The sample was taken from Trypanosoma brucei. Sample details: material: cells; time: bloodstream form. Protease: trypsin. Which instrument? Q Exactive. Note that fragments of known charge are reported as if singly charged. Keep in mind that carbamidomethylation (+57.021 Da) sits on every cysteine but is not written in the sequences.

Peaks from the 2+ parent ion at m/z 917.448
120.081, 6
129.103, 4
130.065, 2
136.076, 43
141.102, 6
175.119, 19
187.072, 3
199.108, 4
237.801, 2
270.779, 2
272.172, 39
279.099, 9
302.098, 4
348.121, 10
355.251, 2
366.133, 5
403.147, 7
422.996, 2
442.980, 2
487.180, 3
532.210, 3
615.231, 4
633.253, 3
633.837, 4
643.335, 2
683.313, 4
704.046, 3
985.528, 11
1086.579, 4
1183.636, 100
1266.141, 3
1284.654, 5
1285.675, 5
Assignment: DGETFTPTPEEIQTIR (90%)
Mods: none
Formula: C79H124N20O30
Monoisotopic mass: 1832.8792 Da
From protein: PIH1 N-terminal domain-containing protein (Tb10.389.0670, Q388W0)
Protein positions: 15-30
Protein's organism: Trypanosoma brucei
Stretches of unproven order: D1-E3, F5-T6, P9-I15
Peak annotations: {"imm F": 120.081, "y1": 175.119, "GE internal": 187.072, "TP internal": 199.108, "b3": 302.098, "b4": 403.147, "b5-H2O": 532.210, "b6-H2O": 633.253, "y11-H2O++": 633.837, "y8": 985.528, "y9": 1086.579, "y10": 1183.636}